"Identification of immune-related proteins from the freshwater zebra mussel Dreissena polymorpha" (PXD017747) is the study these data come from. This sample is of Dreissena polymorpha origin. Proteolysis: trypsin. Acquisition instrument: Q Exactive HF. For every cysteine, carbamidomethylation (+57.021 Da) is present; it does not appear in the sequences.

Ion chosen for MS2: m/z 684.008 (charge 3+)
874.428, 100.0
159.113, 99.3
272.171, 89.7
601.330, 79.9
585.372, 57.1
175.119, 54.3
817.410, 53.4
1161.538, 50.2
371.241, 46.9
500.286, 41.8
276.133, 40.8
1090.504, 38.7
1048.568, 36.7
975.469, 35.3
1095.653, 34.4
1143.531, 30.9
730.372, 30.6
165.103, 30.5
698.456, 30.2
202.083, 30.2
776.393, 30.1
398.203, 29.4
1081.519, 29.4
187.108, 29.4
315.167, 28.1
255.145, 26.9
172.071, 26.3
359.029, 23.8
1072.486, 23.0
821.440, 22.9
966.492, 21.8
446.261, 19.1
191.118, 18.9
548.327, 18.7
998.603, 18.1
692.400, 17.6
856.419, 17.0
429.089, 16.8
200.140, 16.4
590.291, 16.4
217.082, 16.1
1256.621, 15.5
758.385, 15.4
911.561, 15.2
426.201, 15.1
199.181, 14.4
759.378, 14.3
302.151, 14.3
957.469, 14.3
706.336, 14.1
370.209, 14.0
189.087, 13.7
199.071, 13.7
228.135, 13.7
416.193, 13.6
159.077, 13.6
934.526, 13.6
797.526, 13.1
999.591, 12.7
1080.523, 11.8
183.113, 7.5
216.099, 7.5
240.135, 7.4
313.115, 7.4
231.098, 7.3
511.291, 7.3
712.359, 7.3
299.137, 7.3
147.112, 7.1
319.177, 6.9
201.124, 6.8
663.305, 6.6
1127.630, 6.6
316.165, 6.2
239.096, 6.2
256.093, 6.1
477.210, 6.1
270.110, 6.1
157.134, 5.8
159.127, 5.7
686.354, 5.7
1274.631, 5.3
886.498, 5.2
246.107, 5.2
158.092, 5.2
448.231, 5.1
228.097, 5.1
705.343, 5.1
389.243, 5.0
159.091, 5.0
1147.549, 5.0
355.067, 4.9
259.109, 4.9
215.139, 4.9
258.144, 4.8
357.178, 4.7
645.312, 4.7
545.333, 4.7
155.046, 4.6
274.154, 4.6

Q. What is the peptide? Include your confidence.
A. SVFQSNLLADTGSETEVPR
Posterior probability: 99%
Other contenders: none in contention

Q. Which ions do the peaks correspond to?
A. y1 175.119, y2 272.171, y3 371.241, y4 500.286, y5 601.330, y6 730.372, y7 817.410, y8 874.428, y9 975.469, y10 1090.504, y11 1161.538, y12 1274.631, b2 187.108, b6 663.305, b7 776.393, y1-NH3 158.092, y2-NH3 255.145, y6-H2O 712.359, y6-NH3²⁺ 357.178, y8-H2O 856.419, y9-H2O 957.469, y10-H2O 1072.486, y11-H2O 1143.531, y12-H2O 1256.621, b3-H2O 316.165, b7-H2O 758.385, b7-NH3 759.378, a2 159.113, internal TG 159.077, internal DT-CO 189.087, internal DT-H2O 199.071, internal NL-CO 200.140, internal SN 202.083, internal QS 216.099, internal DT 217.082, internal TGS-H2O 228.097, internal NL 228.135, internal ET 231.098, internal TGS 246.107, internal FQ 276.133, internal SNL 315.167, internal FQSN 477.210

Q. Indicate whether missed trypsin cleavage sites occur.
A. None were missed.

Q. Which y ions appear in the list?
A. y1, y2, y3, y4, y5, y6, y7, y8, y9, y10, y11 and y12.